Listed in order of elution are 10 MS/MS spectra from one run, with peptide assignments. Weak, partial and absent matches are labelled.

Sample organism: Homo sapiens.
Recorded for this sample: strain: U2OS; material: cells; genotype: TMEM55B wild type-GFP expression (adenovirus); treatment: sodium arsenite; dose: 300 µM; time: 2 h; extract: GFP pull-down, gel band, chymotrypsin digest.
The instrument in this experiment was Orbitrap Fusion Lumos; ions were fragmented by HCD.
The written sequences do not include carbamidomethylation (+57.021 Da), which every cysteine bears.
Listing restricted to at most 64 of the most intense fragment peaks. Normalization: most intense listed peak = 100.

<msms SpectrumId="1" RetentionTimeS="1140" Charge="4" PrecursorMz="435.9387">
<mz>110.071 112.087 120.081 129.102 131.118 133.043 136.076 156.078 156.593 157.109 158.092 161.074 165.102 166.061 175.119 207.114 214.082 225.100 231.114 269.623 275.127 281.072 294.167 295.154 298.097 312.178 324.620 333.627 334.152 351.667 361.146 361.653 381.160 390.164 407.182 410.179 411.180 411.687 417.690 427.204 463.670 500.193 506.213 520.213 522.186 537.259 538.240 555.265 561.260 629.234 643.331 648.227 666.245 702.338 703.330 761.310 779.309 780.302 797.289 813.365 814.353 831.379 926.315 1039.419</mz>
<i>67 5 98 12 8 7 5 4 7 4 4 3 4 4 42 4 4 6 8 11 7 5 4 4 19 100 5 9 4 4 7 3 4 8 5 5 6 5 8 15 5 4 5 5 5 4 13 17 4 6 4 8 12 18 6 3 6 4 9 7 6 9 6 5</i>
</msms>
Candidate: ICHHSSGMEFQDHR
Match probability: 0.99
Alternatives: none close
Precursor neutral mass: 1739.726 Da
Residues the ladder does not order: I1-H3, H4-S6
Peak labels: y1 (175.119), y2 (312.178), y2++ (156.593), y3 (427.204), y4 (555.265), y5 (702.338), y5++ (351.667), y6 (831.379), b3 (411.180), b6++ (361.653), b7++ (390.164), b9 (1039.419), b9++ (520.213), y1-H2O (157.109), y1-NH3 (158.092), y2-H2O (294.167), y2-NH3 (295.154), y3-NH3 (410.179), y4-H2O (537.259), y4-NH3 (538.240), y4-NH3++ (269.623), y6-H2O (813.365), y6-NH3 (814.353), y6-H2O++ (407.182), b7-H2O (761.310), b7-H2O++ (381.160), internal HS (225.100), internal HH (275.127), internal CH (298.097), internal CHHS (522.186), immonium H (110.071), immonium R-NH3 (112.087), immonium F (120.081), immonium C(cam) (133.043)

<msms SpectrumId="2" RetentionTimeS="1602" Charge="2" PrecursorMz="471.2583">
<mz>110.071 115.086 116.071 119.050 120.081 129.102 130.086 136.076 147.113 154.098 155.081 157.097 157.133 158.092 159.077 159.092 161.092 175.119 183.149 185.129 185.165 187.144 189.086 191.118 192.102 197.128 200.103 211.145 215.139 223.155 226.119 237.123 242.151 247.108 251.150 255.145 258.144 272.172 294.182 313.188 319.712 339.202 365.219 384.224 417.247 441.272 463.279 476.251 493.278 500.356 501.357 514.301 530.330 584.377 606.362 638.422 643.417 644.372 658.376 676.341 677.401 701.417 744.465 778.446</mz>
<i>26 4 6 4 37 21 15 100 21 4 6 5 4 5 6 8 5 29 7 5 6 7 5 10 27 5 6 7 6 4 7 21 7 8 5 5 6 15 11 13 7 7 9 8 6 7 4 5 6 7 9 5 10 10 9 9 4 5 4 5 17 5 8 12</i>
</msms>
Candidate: YTALQAFK
Match probability: 0.99
Alternatives: none close
Precursor neutral mass: 940.502 Da
Residues the ladder does not order: none
Peak labels: y1 (147.113), y2 (294.182), y3 (365.219), y4 (493.278), y5 (606.362), y6 (677.401), y6++ (339.202), y7 (778.446), y1-H2O (129.102), y1-NH3 (130.086), y4-NH3 (476.251), b2-H2O (247.108), a2 (237.123), internal AL-CO (157.133), internal AL (185.129), internal QA (200.103), internal LQ (242.151), internal ALQ (313.188), internal ALQA (384.224), immonium F (120.081), immonium Y (136.076)

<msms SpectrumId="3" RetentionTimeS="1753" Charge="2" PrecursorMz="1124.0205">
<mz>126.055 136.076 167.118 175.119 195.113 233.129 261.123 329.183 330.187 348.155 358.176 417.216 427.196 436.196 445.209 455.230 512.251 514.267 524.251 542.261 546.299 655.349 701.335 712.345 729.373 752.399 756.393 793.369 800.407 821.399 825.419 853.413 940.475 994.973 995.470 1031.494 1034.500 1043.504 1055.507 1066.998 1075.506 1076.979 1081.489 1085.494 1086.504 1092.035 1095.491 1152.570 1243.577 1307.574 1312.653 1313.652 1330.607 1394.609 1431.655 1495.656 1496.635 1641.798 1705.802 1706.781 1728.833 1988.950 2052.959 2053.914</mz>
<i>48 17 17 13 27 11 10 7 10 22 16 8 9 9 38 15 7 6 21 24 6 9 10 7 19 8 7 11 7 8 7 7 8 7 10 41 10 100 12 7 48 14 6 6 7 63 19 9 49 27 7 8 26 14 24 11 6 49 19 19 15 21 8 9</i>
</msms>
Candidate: KNSNVDSSYLESLYQSCPR
Match probability: 0.60
Alternatives: HPRSHHEDRAGHGHSAESSR (confidence 0.15); another sequence or form (confidence 0.25)
Precursor neutral mass: 2246.026 Da
Peak labels, assuming the first: y1 (175.119), b15 (1728.833), b4-NH3 (427.196), b12-NH3 (1307.574), immonium Y (136.076)

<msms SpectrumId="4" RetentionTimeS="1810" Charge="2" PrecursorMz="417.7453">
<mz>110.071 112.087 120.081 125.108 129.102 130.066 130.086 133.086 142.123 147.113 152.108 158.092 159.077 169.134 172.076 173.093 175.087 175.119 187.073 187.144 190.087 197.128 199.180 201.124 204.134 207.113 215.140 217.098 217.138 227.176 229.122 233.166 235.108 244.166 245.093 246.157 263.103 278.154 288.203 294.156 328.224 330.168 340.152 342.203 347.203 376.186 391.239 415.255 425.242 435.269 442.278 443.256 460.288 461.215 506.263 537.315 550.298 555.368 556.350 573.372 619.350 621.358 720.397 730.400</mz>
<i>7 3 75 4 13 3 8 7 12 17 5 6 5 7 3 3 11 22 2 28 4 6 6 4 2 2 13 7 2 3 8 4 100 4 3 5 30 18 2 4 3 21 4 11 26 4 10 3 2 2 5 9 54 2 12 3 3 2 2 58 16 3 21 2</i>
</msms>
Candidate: LTLDLMK selected as M+1
Match probability: 0.90
Alternatives: KAFLEAR (confidence 0.05)
Precursor neutral mass: 833.476 Da (M+1 peak)
Residues the ladder does not order: none
Peak labels, assuming the first: y1 (147.113), y2 (278.154), y3 (391.239), y4 (506.263), y5 (619.350), y6 (720.397), b2 (215.140), b3 (328.224), b4 (443.256), y1-H2O (129.102), y1-NH3 (130.086), b2-H2O (197.128), b4-H2O (425.242), a2 (187.144), a4 (415.255), internal TLD (330.168), internal LDL (342.203)
Apparently also in the isolation window: DFLLTAR/2 at m/z 418.24, with y1 (175.119), y2 (246.157), b2 (263.103), y3 (347.203), b3 (376.186), y4 (460.288), y5 (573.372)

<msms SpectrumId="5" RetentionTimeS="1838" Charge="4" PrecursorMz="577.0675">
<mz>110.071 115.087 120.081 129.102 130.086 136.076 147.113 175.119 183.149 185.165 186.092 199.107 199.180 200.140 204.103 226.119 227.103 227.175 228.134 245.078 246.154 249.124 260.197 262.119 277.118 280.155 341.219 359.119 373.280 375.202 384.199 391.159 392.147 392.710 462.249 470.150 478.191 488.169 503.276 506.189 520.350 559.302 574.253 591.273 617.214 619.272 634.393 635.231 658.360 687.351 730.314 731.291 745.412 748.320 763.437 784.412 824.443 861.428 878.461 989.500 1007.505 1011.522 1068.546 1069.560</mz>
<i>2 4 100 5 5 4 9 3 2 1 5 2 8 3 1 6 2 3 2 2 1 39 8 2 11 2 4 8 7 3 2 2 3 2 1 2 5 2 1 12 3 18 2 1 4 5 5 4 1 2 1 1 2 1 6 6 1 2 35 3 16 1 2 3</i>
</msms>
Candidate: IINLGPVHPGPLSPEPQPMGVR
Match probability: 0.90
Alternatives: none close
Precursor neutral mass: 2304.241 Da
Residues the ladder does not order: L4-E15, P16-Q17, M19-V21
Peak labels: y1 (175.119), y4 (462.249), y5 (559.302), y5++ (280.155), y7 (784.412), y7++ (392.710), b2 (227.175), b3 (341.219), y7-NH3++ (384.199), a2 (199.180), immonium H (110.071)
Apparently also in the isolation window: FEDENFILK/2 at m/z 577.79, with y1 (147.113), y2 (260.197), b2 (277.118), y3 (373.280), b3 (392.147), y4 (520.350), y5 (634.393), b5 (635.231), y6 (763.437), y7 (878.461), y8 (1007.505)

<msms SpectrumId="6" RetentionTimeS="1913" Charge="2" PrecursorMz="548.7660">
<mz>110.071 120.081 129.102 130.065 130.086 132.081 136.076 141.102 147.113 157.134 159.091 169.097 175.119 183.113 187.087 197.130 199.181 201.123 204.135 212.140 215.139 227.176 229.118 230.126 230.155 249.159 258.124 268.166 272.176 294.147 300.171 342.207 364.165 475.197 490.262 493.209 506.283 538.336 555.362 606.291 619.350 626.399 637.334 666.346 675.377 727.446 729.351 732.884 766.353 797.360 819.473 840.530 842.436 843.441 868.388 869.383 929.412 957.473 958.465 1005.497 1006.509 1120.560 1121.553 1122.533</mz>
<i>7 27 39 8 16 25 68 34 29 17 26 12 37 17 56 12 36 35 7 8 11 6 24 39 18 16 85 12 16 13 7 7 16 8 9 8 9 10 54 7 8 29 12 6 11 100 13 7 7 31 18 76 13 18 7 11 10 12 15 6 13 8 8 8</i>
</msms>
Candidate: LWCFTVDR
Match probability: 0.90
Alternatives: none close
Precursor neutral mass: 1095.517 Da
Residues the ladder does not order: L1-W2, T5-D7
Peak labels: y1 (175.119), y4 (490.262), y5 (637.334), y6 (797.360), b2 (300.171), a2 (272.176), immonium F (120.081), immonium W (159.091)
Apparently also in the isolation window: AWITAPVALR/2 at m/z 549.33, with b2 (258.124), y5 (555.362), y6 (626.399), y7 (727.446), y8 (840.530)

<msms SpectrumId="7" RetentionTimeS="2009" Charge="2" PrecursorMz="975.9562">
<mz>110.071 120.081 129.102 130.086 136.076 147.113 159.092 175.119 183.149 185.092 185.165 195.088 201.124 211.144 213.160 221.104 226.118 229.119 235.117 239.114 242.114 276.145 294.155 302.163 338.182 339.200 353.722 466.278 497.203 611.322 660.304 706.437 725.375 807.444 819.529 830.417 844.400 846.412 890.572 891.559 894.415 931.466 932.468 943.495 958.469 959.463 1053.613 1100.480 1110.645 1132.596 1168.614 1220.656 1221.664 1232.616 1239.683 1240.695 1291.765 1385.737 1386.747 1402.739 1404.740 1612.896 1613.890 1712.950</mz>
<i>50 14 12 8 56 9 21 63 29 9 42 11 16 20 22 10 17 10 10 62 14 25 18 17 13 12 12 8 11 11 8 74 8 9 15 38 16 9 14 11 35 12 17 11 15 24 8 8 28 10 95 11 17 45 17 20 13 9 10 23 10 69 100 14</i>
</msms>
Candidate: STSEGAWPQLPSGLSM(ox)MR
Match probability: 0.35
Alternatives: STSEGAWPQLPSGLSMM(ox)R (confidence 0.25); another sequence or form (confidence 0.40)
Precursor neutral mass: 1949.898 Da
Peak labels, assuming the first: y1 (175.119), y8 (894.415), y11 (1232.616), y8-CH4SO (830.417), y11-CH4SO (1168.614), immonium W (159.092)

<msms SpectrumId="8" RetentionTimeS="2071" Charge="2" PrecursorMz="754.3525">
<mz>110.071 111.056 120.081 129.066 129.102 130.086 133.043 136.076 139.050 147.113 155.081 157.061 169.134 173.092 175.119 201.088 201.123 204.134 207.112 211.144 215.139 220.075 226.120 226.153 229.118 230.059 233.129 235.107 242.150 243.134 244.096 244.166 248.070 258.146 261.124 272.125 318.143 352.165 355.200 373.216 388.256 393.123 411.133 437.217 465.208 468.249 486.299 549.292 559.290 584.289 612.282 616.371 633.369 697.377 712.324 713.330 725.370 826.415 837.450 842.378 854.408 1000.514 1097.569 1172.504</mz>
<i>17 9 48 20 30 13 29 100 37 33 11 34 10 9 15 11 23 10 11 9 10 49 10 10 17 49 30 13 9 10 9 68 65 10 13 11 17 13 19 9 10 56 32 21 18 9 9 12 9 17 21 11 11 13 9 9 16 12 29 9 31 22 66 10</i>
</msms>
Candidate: CSYPYGFFLEPK
Match probability: 0.99
Alternatives: none close
Precursor neutral mass: 1506.690 Da
Residues the ladder does not order: C1-S2, G6-F7, L9-E10
Peak labels: y1 (147.113), y2 (244.166), y4 (486.299), y5 (633.369), y7 (837.450), y8 (1000.514), y9 (1097.569), y9++ (549.292), b2 (248.070), b3 (411.133), y1-H2O (129.102), y1-NH3 (130.086), y2-H2O (226.153), y3-H2O (355.200), b2-H2O (230.059), b3-H2O (393.123), a1 (133.043), a2 (220.075), internal LE-CO (215.139), internal YP-CO (233.129), internal LE (243.134), internal YP (261.124), internal PYG (318.143), internal GFF (352.165), internal PYGFF (612.282), internal PYGFFL (725.370), immonium F (120.081), immonium Y (136.076)

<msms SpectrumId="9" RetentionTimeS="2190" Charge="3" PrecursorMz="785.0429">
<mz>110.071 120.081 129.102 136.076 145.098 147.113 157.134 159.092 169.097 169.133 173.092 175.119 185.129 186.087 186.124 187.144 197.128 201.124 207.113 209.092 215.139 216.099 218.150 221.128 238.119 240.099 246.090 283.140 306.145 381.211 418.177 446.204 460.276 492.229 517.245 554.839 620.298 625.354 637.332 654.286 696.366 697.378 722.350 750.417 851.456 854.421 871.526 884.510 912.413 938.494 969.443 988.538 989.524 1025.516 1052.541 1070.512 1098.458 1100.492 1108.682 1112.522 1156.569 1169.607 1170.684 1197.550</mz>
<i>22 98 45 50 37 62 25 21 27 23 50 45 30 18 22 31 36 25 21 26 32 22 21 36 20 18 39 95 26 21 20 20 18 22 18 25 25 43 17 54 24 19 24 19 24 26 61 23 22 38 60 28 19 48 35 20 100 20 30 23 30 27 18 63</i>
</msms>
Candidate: (pyro)-QRFPLGGDDEVMSSTLQQFSK
Match probability: 0.99
Alternatives: none close
Precursor neutral mass: 2352.107 Da
Residues the ladder does not order: Q1-L5, G6-D8, E10-V11, F19-S20
Peak labels: y1 (147.113), y3 (381.211), y5 (637.332), y6 (750.417), y7 (851.456), y8 (938.494), y9 (1025.516), y10 (1156.569), b5 (625.354), b8 (854.421), b9 (969.443), b11 (1197.550), y1-H2O (129.102), y5-NH3 (620.298), y17-H2O++ (912.413), y20-H2O++ (1112.522), b7-NH3 (722.350), immonium F (120.081)

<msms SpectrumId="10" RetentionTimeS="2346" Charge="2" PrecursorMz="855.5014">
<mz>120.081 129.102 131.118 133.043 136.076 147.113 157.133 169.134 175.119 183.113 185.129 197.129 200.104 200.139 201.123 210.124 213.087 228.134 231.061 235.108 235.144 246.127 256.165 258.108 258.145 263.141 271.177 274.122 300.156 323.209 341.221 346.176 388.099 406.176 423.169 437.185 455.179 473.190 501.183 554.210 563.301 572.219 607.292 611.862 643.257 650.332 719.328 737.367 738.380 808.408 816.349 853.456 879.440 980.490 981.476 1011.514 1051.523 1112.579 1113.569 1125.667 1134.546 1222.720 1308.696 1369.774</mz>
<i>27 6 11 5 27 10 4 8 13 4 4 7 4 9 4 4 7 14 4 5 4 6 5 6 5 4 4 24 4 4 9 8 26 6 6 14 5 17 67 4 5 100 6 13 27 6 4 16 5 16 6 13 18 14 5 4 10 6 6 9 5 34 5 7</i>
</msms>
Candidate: QVLFPPSVVLLEAAAR
Match probability: 0.90
Alternatives: none close
Precursor neutral mass: 1708.988 Da
Residues the ladder does not order: Q1-V2, P6-A15
Peak labels: y1 (175.119), y11 (1125.667), y12 (1222.720), y12++ (611.862), y13 (1369.774), b2 (228.134), b3 (341.221), b2-H2O (210.124), b3-H2O (323.209), a2 (200.139), immonium F (120.081)
Apparently also in the isolation window: LCYVALDFEQEM(ox)ATAASSSSLEK/3 at m/z 856.06, with y1 (147.113), b2 (274.122), b3 (437.185), y5 (563.301), b5 (607.292), y6 (650.332), y7 (737.367), y8 (808.408), y9 (879.440), y10 (980.490), y11 (1051.523)